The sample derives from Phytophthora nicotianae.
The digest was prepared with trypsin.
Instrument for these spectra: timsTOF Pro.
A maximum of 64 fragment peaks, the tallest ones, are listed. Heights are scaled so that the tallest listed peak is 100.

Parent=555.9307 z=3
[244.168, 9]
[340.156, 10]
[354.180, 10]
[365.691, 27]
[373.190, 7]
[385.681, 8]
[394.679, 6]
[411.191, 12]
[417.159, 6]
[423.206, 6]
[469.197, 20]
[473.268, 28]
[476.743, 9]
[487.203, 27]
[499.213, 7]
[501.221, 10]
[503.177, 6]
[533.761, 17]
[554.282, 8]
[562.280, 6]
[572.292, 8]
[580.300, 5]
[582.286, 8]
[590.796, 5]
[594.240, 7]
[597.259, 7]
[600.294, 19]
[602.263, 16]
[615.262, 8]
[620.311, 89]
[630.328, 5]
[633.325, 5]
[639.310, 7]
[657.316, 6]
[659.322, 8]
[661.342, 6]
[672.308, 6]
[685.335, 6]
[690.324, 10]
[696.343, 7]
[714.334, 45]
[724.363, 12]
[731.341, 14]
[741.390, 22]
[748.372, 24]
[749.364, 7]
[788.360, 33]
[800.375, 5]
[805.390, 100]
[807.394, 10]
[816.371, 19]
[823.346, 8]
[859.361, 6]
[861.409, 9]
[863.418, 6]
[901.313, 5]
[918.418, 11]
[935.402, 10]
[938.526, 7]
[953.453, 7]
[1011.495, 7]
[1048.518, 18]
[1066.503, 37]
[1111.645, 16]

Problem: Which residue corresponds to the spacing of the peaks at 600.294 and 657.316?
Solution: The step is 57.022; glycine (G) has residue mass 57.021 and matches it.

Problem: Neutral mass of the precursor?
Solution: 1664.770 Da, obtained as 3 × (m/z − 1.00728).

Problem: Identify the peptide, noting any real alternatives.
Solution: EVEEIGGFGQM[Oxidation]TQPK
Match probability: 0.99
Other possibilities: -

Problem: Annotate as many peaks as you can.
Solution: {"244.168": "y2", "473.268": "y4", "620.311": "y5", "748.372": "y6", "805.390": "y7", "476.743": "y8++", "1066.503": "y10", "533.761": "y10++", "487.203": "b4", "600.294": "b5", "657.316": "b6", "714.334": "b7", "861.409": "b8", "918.418": "b9", "731.341": "y6-NH3", "741.390": "y7-CH4SO", "788.360": "y7-NH3", "394.679": "y7-NH3++", "340.156": "b3-H2O", "469.197": "b4-H2O", "582.286": "b5-H2O", "639.310": "b6-H2O", "572.292": "a5"}

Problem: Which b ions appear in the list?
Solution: b4, b5, b6, b7, b8 and b9.

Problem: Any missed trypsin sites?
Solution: Missed sites: 0.

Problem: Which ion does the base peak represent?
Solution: m/z 805.390 is identified as y7, representing the last 7 residues (GQMTQPK), charge 1+.

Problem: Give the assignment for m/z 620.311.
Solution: Ion: y5. m/z: 620.311. Corresponds to the last 5 residues (MTQPK), charge 1+.